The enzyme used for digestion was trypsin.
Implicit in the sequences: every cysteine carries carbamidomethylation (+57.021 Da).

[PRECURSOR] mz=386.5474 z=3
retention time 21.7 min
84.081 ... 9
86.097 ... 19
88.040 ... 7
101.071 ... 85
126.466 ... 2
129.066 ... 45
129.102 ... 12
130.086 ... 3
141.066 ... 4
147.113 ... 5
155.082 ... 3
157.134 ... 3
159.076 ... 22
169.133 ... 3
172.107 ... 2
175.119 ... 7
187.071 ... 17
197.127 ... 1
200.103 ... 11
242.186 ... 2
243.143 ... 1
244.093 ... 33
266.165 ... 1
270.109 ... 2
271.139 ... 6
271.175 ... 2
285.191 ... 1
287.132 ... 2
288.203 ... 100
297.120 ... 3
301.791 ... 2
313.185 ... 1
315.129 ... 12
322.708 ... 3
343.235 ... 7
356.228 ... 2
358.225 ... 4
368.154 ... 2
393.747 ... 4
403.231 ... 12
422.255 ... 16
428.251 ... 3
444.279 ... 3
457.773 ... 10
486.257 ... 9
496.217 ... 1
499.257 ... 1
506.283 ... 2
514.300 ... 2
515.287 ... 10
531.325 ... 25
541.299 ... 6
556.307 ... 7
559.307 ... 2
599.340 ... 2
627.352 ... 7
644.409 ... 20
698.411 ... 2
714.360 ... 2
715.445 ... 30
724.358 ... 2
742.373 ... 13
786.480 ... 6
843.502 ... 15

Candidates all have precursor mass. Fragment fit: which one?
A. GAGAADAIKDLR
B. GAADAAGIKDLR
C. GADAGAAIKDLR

It's C: GADAGAAIKDLR.

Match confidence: 99%
What each peak is:
immonium K-NH3: 84.081
immonium L/I: 86.097
immonium D: 88.040
a2: 101.071
b2: 129.066
AD-CO internal: 159.076
y1: 175.119
AD internal: 187.071
AGA internal: 200.103
IK internal: 242.186
b3: 244.093
y4 2+: 266.165
AGAA internal: 271.139
y2-NH3: 271.175
a4: 287.132
y2: 288.203
b4-H2O: 297.120
GAAI internal: 313.185
b4: 315.129
y5 2+: 322.708
y6 2+: 358.225
y7 2+: 393.747
y3: 403.231
y8 2+: 422.255
AIKD internal: 428.251
y9 2+: 457.773
b7-H2O: 496.217
y10-H2O 2+: 506.283
y4-NH3: 514.300
y10 2+: 515.287
y4: 531.325
y5: 644.409
y6-NH3: 698.411
y6: 715.445
y7: 786.480
y8: 843.502